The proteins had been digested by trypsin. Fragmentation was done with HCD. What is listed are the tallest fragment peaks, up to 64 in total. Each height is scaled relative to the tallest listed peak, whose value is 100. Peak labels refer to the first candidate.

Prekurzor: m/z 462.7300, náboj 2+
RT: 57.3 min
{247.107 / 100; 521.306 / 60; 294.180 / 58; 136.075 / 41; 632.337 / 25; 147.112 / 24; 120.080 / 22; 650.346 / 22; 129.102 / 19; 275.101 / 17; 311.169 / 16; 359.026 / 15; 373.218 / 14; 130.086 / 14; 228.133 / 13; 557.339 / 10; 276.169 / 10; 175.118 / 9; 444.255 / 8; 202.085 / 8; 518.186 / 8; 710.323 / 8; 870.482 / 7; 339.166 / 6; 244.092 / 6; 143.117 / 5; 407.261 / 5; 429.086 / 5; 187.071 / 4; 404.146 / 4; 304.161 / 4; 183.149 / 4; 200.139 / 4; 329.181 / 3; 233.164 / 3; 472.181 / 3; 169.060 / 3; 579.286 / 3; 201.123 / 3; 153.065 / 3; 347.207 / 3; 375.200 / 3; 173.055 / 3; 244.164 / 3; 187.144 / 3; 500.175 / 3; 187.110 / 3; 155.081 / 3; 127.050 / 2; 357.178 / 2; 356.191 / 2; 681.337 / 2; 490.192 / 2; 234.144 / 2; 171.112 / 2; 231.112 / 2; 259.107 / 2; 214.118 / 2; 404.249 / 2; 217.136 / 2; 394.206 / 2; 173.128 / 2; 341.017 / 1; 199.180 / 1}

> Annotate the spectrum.
147.112 y1 +K, 294.180 y2 +F, 407.261 y3 +I, 521.306 y5 +GG, 650.346 y6 +E, 275.101 b2 +[Gln->pyro-Glu]-QY, 404.146 b3 +E, 518.186 b5 +GG, 129.102 y1-18, 130.086 y1-17, 276.169 y2-18, 632.337 y6-18, 500.175 b5-18, 247.107 a2, 490.192 a5, 143.117 GI-28 internal, 169.060 EG-18 internal, 171.112 GI internal, 187.071 EG internal, 228.133 GGI internal, 244.092 EGG internal, 357.178 EGGI internal, 375.200 GGIF internal, 120.080 immonium F, 136.075 immonium Y

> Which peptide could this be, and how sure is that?
  [Gln->pyro-Glu]-QYEGGIFK: 0.90

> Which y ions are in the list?
y1, y2, y3, y5 and y6.

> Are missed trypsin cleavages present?
None present.